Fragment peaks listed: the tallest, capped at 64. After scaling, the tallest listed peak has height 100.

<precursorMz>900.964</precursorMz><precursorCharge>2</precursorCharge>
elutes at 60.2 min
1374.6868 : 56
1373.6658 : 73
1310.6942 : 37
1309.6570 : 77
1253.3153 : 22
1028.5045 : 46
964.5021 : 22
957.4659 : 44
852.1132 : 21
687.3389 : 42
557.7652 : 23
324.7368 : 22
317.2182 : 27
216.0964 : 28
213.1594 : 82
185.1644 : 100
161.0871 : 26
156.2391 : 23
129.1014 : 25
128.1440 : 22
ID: LVSQPTFATGLM(+15.99)SGFTK (high, 90%)
Mods: oxidation on M12 | Calculated mass: 1799.9128 Da | Bond coverage: 4 of 16 | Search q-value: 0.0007 | Protein: Uncharacterized protein (ASPBRDRAFT_62951, A0A1L9URQ8) | Location: 150-166 | Organism: Aspergillus brasiliensis | Precursor neutral mass: 1799.913 Da
Peak annotations:
mz,ion
129.10,y1-H2O
185.16,a2
213.16,b2
216.10,internal SQ
687.34,y13²⁺
957.47,y9
964.50,y10-CH4SO
1028.50,y10
1373.67,y13

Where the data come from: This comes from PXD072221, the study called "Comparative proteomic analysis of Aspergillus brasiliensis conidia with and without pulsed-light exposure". This sample is of Aspergillus brasiliensis CBS 101740 origin. Sample details: strain: CBS 101740; material: conidia; treatment: untreated control; dose: 0 J/cm2. Digestion enzyme: trypsin. Instrument used: Q Exactive HF.